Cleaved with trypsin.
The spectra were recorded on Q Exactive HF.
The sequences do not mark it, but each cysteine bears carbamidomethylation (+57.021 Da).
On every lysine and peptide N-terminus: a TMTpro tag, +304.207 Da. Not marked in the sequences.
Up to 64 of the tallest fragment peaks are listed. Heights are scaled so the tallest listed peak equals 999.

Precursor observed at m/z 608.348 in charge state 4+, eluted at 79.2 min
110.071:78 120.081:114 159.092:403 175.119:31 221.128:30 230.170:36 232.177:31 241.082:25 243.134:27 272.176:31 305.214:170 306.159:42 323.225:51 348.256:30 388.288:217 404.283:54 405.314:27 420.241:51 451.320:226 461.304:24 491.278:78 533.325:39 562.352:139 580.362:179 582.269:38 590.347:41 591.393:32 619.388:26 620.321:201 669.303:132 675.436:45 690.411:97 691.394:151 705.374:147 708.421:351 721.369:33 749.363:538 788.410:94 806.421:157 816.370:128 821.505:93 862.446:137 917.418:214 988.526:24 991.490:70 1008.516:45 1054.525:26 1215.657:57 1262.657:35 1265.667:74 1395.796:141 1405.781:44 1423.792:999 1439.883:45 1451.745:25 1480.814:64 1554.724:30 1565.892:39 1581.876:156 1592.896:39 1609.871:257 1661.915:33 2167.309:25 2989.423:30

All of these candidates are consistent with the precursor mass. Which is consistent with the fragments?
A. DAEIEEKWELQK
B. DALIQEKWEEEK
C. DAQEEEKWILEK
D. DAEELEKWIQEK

Selected: D, DAEELEKWIQEK. The matched b and y ions number 10 for A, 4 for B, 4 for C and 13 for D.

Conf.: 99%
Peaks accounted for: 159.092 [imm W], 243.134 [EL internal], 305.214 [tag ion], 420.241 [b1], 451.320 [y1], 491.278 [b2], 562.352 [y2-H2O], 580.362 [y2], 591.393 [KW-CO internal], 619.388 [KW internal], 620.321 [b3], 675.436 [LEK internal], 690.411 [y3-H2O], 691.394 [y3-NH3], 708.421 [y3], 721.369 [a4], 749.363 [b4], 821.505 [y4], 862.446 [b5], 991.490 [b6], 1395.796 [a7], 1405.781 [b7-H2O], 1423.792 [b7], 1439.883 [y6], 1581.876 [a8], 1609.871 [b8]